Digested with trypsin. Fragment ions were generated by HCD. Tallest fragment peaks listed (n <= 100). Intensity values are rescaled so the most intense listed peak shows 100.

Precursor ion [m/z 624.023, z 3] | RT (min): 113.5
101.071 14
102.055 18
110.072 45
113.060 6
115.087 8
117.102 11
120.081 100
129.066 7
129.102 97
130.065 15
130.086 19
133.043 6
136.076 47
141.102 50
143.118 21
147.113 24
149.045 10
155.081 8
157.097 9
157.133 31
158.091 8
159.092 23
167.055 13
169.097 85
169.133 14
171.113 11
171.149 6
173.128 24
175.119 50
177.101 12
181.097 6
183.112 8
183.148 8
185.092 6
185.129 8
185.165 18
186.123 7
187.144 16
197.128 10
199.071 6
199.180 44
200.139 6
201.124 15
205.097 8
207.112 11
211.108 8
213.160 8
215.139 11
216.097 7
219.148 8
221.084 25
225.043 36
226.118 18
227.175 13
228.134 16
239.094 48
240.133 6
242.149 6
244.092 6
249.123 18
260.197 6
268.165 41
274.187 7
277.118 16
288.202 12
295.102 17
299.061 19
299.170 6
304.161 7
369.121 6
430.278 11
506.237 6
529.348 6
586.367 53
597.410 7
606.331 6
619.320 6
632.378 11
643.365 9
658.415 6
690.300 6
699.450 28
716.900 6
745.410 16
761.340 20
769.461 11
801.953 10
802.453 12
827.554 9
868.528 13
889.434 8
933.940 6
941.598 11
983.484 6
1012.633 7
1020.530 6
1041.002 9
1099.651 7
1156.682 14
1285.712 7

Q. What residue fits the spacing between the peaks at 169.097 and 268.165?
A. A residue mass of 99.068, that of valine (V), matches the observed gap of 99.068.

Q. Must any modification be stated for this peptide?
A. Modifications to report: none.

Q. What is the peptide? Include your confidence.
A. PAVLGFEGSANKIGVGVVR, secure, 99%

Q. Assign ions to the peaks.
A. immonium E = 102.055, immonium F = 120.081, a2 = 141.102, y1-NH3 = 158.091, b2 = 169.097, y1 = 175.119, internal GSA = 216.097, b3 = 268.165, y2 = 274.187, y4 = 430.278, y5 = 529.348, y6 = 586.367, y13++ = 643.365, y7 = 699.450, y14++ = 716.900, y15++ = 745.410, y16++ = 801.953, y16++ isotope = 802.453, y8 = 827.554, y9 = 941.598, y10 = 1012.633, y11 = 1099.651, y12 = 1156.682, y13 = 1285.712

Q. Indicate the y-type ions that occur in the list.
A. y1, y2, y4, y5, y6, y7, y8, y9, y10, y11, y12, y13, y14, y15 and y16.